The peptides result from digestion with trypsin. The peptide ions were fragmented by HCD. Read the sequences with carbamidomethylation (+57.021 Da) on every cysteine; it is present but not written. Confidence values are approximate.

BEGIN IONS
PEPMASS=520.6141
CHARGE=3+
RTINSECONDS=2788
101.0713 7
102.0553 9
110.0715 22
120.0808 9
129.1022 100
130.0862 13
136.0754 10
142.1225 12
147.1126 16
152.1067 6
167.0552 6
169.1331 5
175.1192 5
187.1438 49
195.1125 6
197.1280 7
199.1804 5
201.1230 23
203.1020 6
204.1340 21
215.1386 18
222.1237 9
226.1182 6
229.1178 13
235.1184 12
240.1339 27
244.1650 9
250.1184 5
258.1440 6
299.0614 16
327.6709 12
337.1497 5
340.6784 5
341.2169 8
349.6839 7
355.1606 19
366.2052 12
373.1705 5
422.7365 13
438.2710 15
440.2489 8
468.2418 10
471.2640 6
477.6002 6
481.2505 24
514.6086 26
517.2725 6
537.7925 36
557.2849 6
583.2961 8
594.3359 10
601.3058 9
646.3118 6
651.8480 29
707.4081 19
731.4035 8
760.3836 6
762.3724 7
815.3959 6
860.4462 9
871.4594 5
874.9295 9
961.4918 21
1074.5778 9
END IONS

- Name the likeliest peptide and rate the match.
  EKDILTELREEGK
Chance of being right: 99%

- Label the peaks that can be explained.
  a1 at 102.0553; y1-H2O at 129.1022; y1-NH3 at 130.0862; y1 at 147.1126; y2 at 204.1340; b4-NH3^2+ at 235.1184; b2-H2O at 240.1339; b2 at 258.1440; b3-H2O at 355.1606; y6^2+ at 366.2052; b3 at 373.1705; b4-H2O at 468.2418; y12^3+ at 477.6002; y8^2+ at 481.2505; parent-H2O^3+ at 514.6086; y9^2+ at 537.7925; y10^2+ at 594.3359; y11^2+ at 651.8480; y6 at 731.4035; y7 at 860.4462; y8 at 961.4918; y9 at 1074.5778